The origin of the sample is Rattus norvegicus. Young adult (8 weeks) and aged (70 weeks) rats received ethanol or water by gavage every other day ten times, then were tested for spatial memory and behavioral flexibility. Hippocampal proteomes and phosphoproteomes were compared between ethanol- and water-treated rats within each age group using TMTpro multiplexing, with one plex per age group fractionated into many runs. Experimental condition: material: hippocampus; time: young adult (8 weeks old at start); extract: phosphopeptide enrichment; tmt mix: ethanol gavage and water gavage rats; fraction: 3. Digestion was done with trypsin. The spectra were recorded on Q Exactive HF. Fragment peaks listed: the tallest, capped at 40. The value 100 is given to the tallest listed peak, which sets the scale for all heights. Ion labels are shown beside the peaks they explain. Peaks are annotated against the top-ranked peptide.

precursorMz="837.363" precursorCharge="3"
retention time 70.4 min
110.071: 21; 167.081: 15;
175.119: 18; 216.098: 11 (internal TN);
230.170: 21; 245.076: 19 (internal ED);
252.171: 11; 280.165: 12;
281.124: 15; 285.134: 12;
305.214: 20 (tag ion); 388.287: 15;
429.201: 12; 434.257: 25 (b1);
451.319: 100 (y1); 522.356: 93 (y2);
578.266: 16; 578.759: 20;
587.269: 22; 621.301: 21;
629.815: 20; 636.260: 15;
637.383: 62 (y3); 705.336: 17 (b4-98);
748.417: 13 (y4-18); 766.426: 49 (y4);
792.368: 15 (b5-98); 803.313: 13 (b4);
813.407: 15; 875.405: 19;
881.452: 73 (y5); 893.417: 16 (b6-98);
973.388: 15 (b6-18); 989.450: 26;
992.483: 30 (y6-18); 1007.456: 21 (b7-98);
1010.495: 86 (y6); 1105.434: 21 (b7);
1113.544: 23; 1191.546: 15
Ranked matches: {"[TMTpro]-ES[Phospho]SDSTNTT[Phospho]IEDEDAK[TMTpro]": "35%", "[TMTpro]-ES[Phospho]SDSTNT[Phospho]TIEDEDAK[TMTpro]": "25%", "[TMTpro]-ESS[Phospho]DSTNTT[Phospho]IEDEDAK[TMTpro]": "25%", "[TMTpro]-ESS[Phospho]DSTNT[Phospho]TIEDEDAK[TMTpro]": "15%"}
From protein: Calcium/calmodulin-dependent protein kinase type II subunit beta (Camk2b, P08413)
Protein positions: 393-408
Neutral mass: 2509.067 Da